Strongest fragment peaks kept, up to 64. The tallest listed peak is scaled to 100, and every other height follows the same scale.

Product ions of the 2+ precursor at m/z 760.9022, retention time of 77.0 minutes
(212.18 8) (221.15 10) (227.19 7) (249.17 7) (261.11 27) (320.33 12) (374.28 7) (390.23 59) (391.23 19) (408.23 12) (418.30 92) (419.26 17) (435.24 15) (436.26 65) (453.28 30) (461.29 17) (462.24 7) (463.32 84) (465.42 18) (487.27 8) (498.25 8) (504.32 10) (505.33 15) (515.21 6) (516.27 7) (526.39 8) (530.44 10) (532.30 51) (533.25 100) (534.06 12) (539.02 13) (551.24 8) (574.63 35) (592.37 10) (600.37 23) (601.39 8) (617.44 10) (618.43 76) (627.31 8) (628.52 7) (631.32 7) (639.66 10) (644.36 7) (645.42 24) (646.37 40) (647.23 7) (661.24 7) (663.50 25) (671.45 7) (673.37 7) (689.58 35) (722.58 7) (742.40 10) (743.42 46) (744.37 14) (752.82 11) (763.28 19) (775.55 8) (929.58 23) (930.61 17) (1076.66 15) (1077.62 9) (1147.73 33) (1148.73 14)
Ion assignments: 261.11 is y2 +LE; 592.37 is y5 +FAL; 1147.73 is y12; 487.27 is b4; 574.63 is b5 +S; 775.55 is b8 +SGG; 929.58 is b10 +PG; 1076.66 is b11 +F; 1077.62 is b11 iso1; 1148.73 is y12 iso1
Peptide candidates:
1. LPYLSSGGPGFALLE (low)

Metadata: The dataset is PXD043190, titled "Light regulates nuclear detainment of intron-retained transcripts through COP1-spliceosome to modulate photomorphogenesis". The sample material stems from Arabidopsis thaliana. Sample conditions: genotype: DCS4 overexpression (Flag tag); treatment: immunoprecipitation bait DCS4 (Flag tag). Proteins were proteolysed with trypsin. Precursors were fragmented using HCD; instrument: Orbitrap Fusion. Fragments were measured at unit resolution, so match them within 0.5 m/z.